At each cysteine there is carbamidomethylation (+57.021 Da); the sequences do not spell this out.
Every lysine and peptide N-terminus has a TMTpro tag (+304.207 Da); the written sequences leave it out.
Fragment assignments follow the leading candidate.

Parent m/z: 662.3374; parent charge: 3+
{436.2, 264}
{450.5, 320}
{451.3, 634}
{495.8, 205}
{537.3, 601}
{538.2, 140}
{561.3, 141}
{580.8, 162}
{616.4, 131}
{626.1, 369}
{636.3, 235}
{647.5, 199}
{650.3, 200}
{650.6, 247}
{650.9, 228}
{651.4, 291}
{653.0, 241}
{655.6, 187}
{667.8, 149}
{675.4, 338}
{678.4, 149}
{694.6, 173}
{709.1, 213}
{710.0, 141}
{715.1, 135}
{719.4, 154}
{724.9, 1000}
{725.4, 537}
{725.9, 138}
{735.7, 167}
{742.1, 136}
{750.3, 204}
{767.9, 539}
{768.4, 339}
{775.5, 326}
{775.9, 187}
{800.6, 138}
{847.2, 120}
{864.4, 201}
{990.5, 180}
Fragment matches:
436.2	y3
537.3	y4
538.2	y4 M+1
561.3	b7^2
616.4	b3
636.3	y5
675.4	b9^2
724.9	b10^2
750.3	y6
775.5	b11^2
864.4	y7
990.5	b6
Peptide call: LVVDCVMNNVTCTR (prob. 99%)
Modified residues: only the fixed ones
Molecular formula: C75[13C]7H142N22[15N]2O26S3
Mass error: +2.0 ppm
Matched intensity: 36%
Backbone bonds with an ion: 7 of 13
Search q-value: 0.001
From protein: Fatty acid binding protein 5 (FABP5, F6YIY5)
Position in protein: 116-129
Organism: Macaca mulatta

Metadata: The sample comes from Macaca mulatta. Conditions of this sample: run type: fraction series; material: seminal fluid; mixed conditions: pre-THC, moderate THC, heavy THC and post-discontinuation samples plus pooled reference. Proteolytic enzyme: trypsin. Measurements were performed with Orbitrap Fusion as the instrument. The fragment scans are low resolution (about ±0.5 m/z).